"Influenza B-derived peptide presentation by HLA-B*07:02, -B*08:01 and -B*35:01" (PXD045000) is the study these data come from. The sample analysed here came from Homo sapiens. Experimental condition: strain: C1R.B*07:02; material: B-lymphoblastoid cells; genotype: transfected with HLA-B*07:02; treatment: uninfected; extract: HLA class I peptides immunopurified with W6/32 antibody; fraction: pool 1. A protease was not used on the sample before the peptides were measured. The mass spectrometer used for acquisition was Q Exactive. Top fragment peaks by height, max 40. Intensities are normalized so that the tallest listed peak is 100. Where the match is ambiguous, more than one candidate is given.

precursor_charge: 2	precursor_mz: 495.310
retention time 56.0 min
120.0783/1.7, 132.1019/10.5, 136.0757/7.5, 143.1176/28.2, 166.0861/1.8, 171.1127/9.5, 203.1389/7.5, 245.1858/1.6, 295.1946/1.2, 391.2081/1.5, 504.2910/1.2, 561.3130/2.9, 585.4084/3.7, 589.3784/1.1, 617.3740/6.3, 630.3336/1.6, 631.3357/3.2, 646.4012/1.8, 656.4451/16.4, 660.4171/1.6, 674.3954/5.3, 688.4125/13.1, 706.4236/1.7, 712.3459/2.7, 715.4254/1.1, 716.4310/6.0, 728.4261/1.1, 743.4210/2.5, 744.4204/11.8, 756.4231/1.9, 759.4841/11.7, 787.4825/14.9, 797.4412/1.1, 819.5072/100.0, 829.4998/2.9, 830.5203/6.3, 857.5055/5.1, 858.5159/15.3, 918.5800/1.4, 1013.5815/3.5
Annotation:
132.1019  y1+
136.0757  immonium Y
143.1176  a2+
171.1127  b2+
203.1389  y2+
391.2081  YAR internal
504.2910  YARL internal
561.3130  b5+
585.4084  y5+
646.4012  a6+
656.4451  y6+
674.3954  b6+
759.4841  a7+
787.4825  b7+
819.5072  y7+
830.5203  a8+
858.5159  b8+
918.5800  y8+
Candidate: AVYARLLAL
Conf.: 0.99
Lower-ranked matches: none found
PTMs: none; Chemical formula: C47H80N12O11; Backbone bonds with an ion: 8 of 8; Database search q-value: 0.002; Protein match: Progestin and adipoQ receptor family member 4 (PAQR4, Q8N4S7); Taxon: Homo sapiens; Precursor neutral mass: 988.605 Da; Stretches of unproven order: none